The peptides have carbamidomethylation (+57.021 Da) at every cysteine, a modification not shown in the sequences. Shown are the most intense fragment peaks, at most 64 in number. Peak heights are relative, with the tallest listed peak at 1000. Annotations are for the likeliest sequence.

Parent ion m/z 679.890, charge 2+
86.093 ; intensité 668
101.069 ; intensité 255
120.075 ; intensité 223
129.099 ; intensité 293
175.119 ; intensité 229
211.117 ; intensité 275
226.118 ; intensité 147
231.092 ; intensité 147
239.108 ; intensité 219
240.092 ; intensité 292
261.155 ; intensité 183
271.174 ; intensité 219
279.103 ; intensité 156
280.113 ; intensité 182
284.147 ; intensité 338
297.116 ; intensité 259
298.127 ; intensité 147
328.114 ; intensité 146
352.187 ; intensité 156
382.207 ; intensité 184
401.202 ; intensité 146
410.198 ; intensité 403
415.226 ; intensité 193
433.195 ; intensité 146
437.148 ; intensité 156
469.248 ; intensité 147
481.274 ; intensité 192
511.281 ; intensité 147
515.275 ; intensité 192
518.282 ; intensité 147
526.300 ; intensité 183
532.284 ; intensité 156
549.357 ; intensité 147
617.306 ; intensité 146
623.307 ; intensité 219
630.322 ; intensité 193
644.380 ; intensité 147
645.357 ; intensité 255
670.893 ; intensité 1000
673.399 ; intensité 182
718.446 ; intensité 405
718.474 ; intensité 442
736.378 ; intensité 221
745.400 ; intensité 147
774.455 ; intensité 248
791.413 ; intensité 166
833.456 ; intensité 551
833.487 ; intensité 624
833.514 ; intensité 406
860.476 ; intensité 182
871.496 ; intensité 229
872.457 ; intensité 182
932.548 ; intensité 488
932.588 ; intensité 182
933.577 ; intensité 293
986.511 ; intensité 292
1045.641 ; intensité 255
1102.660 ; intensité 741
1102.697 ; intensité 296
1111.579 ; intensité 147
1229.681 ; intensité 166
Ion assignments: 670.893: prec-H2O^2 | 1102.660: y10 | 833.487: y7 | 932.548: y8 | 410.198: b4-NH3 | 297.116: b3-NH3 | 101.069: a1 | 1045.641: y9 | 175.119: y1 | 271.174: y2-NH3 | 623.307: b6-H2O | 526.300: b5
Rank 1: QQGLVDGLFLLR (99%)
Modifications: none | Theoretical neutral mass: 1357.7718 Da | Matched intensity: 31% | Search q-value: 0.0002 | Protein's organism: Homo sapiens | Precursor neutral mass: 1357.765 Da | Residues whose order the peaks leave open: D6-L11

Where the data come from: The sample was obtained from Homo sapiens. The sample: strain: 414C2 induced pluripotent stem cell line; material: cells. The peptides come from proteins digested with trypsin. The peptides were measured on TripleTOF 5600.